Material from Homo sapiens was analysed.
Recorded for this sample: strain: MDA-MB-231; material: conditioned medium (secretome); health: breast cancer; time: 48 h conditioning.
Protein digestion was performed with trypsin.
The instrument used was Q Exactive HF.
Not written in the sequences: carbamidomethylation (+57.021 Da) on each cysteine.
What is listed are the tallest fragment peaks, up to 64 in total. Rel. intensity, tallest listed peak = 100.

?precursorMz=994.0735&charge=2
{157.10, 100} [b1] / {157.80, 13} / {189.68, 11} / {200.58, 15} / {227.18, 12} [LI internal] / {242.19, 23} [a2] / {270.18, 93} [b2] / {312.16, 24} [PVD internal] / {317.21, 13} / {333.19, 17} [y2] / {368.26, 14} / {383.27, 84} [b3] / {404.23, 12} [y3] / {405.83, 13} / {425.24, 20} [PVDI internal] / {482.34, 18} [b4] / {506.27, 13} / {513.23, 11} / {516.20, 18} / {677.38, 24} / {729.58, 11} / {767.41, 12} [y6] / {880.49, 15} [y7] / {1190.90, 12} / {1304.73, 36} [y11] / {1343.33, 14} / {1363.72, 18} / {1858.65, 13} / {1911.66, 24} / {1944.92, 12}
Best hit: (carb)-LLIVSNPVDILTYVAWK (80%); or (carb)-LIIVSNPVDILTYVAWK (10%)
The I/L forms fit the peaks equally well.
Observed mass: 1986.132 Da